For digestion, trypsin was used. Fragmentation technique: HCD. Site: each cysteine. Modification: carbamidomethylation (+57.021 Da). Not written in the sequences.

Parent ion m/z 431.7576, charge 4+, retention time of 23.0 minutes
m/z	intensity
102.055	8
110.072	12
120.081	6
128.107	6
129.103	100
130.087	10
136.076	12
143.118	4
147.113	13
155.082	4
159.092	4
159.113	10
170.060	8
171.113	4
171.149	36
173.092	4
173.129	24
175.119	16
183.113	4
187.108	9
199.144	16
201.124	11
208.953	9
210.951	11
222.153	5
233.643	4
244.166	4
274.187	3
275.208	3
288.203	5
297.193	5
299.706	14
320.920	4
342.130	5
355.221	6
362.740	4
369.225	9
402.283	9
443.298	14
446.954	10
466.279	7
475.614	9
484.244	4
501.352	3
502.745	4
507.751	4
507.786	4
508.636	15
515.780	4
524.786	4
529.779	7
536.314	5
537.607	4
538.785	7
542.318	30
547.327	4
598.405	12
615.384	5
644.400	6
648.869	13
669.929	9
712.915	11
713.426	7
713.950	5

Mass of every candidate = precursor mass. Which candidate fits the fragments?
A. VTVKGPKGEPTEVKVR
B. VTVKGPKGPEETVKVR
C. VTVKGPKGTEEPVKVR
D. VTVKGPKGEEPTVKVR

VTVKGPKGTEEPVKVR, listed as C.

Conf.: high
Annotation: {"175.119": "y1", "274.187": "y2", "402.283": "y3", "501.352": "y4", "598.405": "y5", "299.706": "y5(2+)", "507.786": "y9(2+)", "648.869": "y12(2+)", "712.915": "y13(2+)", "475.614": "y13(3+)", "508.636": "y14(3+)", "542.318": "y15(3+)", "201.124": "b2", "355.221": "y6-H2O(2+)", "183.113": "b2-H2O", "173.129": "a2", "102.055": "imm(E)"}